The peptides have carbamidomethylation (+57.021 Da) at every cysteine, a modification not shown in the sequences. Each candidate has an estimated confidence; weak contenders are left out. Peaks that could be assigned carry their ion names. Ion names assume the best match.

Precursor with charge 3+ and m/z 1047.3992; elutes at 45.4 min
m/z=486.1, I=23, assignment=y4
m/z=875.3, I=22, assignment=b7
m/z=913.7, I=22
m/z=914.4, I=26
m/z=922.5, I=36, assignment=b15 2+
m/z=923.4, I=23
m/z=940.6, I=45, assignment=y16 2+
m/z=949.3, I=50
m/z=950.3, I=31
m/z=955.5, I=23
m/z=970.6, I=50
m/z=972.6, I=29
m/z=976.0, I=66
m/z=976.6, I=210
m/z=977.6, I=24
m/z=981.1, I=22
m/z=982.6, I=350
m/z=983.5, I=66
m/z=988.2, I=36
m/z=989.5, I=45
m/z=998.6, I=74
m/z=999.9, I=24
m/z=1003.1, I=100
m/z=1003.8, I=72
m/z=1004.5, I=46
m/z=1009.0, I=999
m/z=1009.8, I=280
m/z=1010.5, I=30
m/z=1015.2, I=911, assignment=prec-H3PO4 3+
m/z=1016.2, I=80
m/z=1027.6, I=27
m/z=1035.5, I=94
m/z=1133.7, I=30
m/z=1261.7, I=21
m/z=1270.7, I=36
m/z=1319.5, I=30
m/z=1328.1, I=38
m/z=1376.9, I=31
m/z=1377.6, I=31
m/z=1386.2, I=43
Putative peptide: EEEDKEDEEKPKIEDVGS(+79.97)DEEDDS(+79.97)GK
P(correct): 90%
Modifications: phosphorylation on S18 and phosphorylation on S24
Monoisotopic mass: 3139.1803 Da
From protein: Heat shock protein HSP 90-beta (Hsp90ab1, P11499)
Location: 238-263
Species: Mus musculus
Precursor neutral mass: 3139.176 Da

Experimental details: This one is from Mus musculus. Recorded for this sample: material: hippocampus; time: 9 months of age; extract: TiO2-enriched phosphopeptides. Digest: trypsin. Instrument used: LTQ Orbitrap Elite. Fragmentation used: CID. Fragment masses are of low resolution, good to about 0.5 m/z.